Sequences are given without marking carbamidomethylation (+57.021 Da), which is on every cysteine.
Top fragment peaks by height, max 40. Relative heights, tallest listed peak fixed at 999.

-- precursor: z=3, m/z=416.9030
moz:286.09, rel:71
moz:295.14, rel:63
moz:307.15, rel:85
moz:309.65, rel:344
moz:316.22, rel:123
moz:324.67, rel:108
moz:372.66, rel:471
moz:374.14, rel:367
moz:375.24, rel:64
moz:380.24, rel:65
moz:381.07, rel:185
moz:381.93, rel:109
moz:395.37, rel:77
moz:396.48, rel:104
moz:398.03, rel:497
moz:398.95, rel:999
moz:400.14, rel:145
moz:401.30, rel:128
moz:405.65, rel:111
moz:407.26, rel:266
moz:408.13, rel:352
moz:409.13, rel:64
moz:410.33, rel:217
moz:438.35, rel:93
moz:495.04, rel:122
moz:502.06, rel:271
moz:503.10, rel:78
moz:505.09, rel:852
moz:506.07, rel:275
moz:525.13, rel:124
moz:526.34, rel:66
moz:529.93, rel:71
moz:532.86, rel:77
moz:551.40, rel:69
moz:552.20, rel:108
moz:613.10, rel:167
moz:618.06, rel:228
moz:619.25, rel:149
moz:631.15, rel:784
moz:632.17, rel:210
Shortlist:
1. KAAYALEQNLK: 0.99
Modifications: none
Calculated monoisotopic mass: 1247.6874 Da
Bond coverage: 7 of 10
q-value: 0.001
Neutral mass: 1247.687 Da
Labelled peaks:
- 309.65: b6++
- 316.22: y5++
- 372.66: y6++
- 374.14: y3+ or b7++
- 408.13: y7++
- 438.35: b8++
- 495.04: b9++
- 502.06: y4+
- 503.10: y4+ isotope
- 505.09: b5+
- 506.07: b5+ isotope
- 525.13: y9++
- 618.06: b6+
- 631.15: y5+
- 632.17: y5+ isotope

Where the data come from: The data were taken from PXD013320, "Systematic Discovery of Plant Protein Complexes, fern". Sample species: Ceratopteris richardii. Conditions of this sample: run type: fraction series; material: frond extract; extract: native extract, size exclusion chromatography. Enzyme: trypsin. The mass spectrometer used for acquisition was Orbitrap Fusion. Fragment tolerance: 0.5 m/z.